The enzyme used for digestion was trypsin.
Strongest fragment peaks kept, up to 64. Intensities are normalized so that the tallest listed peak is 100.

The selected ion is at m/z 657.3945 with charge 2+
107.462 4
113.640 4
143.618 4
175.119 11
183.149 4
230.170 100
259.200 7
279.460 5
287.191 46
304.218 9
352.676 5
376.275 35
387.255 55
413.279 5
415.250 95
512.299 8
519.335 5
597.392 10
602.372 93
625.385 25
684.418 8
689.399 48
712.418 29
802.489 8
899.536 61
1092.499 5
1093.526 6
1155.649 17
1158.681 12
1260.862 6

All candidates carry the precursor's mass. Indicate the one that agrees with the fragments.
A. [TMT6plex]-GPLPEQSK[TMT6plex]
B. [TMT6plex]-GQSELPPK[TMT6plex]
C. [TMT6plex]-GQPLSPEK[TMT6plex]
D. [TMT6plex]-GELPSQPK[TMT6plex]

C; [TMT6plex]-GQPLSPEK[TMT6plex]. b and y ions matched to peaks: 2 for A, 4 for B, 10 for C and 2 for D.

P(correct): 99%
Interpreted peaks: 230.170 cleaved tag; 259.200 a1; 287.191 b1; 376.275 y1; 387.255 a2; 415.250 b2; 512.299 b3; 597.392 a4; 602.372 y3; 625.385 b4; 684.418 a5; 689.399 y4; 712.418 b5; 802.489 y5; 899.536 y6